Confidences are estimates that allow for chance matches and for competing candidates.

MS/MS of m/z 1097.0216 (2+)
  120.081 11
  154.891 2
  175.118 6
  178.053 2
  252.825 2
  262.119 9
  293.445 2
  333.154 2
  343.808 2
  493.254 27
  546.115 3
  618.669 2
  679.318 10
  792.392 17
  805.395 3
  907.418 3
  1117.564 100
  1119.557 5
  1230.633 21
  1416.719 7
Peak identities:
* 175.118 = y1+
* 493.254 = y4+
* 679.318 = y6+
* 792.392 = y7+
* 907.418 = y8+
* 1117.564 = y10+
* 1230.633 = y11+
* 1416.719 = y12+
* 262.119 = b2+
* 333.154 = b3+
* 120.081 = F immonium
Possible peptides:
1. FNADGSGQWLPLDIADGNFR (prob. 99%)
PTMs: none
Chemical formula: C98H141N27O31
Calculated mass: 2192.0287 Da
Backbone bonds with an ion: 10 of 19
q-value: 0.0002
Observed mass: 2192.029 Da
Stretches of unproven order: F1-N2, D4-Q8, P11-L12, A15-D16, G17-F19

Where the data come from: The peptides come from proteins digested with trypsin. Instrument | Orbitrap Fusion. Multiply charged fragments may be listed at their singly charged m/z, since the data were charge-deconvoluted.